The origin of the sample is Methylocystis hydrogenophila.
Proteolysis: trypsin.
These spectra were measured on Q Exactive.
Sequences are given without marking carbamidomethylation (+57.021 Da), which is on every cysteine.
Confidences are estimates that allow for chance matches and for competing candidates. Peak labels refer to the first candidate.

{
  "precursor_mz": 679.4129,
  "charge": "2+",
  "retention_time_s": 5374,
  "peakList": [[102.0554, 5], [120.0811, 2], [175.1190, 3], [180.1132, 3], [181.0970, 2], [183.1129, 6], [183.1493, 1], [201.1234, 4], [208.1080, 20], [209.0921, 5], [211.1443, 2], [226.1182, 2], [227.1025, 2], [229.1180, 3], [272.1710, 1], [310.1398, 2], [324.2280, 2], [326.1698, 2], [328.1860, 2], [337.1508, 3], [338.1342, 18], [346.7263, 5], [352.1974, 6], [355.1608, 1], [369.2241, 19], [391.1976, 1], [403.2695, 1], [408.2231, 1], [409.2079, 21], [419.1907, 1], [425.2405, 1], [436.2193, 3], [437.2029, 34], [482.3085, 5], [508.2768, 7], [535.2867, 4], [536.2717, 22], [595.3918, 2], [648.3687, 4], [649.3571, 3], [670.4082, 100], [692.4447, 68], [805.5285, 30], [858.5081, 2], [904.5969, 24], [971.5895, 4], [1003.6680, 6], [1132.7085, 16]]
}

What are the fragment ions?
175.12 -> y1+, 272.17 -> y2+, 369.22 -> y3+, 482.31 -> y4+, 595.39 -> y5+, 692.44 -> y6+, 346.73 -> y6++, 805.53 -> y7+, 403.27 -> y7++, 904.60 -> y8+, 1003.67 -> y9+, 1132.71 -> y10+, 226.12 -> b2+, 355.16 -> b3+, 352.20 -> y3-NH3+, 208.11 -> b2-H2O+, 209.09 -> b2-NH3+, 337.15 -> b3-H2O+, 338.13 -> b3-NH3+, 436.22 -> b4-H2O+, 437.20 -> b4-NH3+, 535.29 -> b5-H2O+, 536.27 -> b5-NH3+, 648.37 -> b6-H2O+, 649.36 -> b6-NH3+, 858.51 -> b8-H2O+, 971.59 -> b9-H2O+, 670.41 -> parent-H2O++, 183.15 -> internal LP-CO, 201.12 -> internal EV-CO, 211.14 -> internal LP, 227.10 -> internal PE, 229.12 -> internal EV, 324.23 -> internal LPI, 326.17 -> internal PEV, 328.19 -> internal EVV, 425.24 -> internal PEVV, 102.06 -> imm. E

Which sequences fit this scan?
QPEVVLPILPPR (0.99)

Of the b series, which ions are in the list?
b2 and b3.

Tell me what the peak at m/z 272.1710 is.
The ion at m/z 272.1710 is y2+, corresponding to the last 2 residues (PR), charge 1+.